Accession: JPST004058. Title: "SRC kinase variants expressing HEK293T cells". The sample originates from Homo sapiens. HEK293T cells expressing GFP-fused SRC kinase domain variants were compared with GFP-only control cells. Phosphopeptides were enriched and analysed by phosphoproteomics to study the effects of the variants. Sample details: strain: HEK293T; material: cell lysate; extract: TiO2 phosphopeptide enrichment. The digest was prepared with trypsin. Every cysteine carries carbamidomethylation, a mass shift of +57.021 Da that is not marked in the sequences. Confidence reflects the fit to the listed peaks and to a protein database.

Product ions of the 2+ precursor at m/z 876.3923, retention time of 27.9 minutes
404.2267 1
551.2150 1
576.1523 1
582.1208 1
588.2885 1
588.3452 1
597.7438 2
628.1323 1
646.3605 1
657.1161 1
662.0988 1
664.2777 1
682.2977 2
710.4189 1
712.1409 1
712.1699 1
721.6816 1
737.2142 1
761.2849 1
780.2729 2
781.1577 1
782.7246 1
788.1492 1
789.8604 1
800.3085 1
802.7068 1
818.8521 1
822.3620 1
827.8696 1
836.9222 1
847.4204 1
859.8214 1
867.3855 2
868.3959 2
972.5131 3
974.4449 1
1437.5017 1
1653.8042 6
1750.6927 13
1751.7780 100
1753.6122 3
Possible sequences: {"Y[+79.9663]GGLKT[+79.9663]PTQLEGATR": 0.60, "something else": 0.40}
Assigned peaks: 404.23 [y4], 646.36 [y6], 972.51 [y9], 780.27 [b6], 682.30 [b6-H3PO4], 867.39 [precursor-H2O(2+)], 1751.78 [precursor]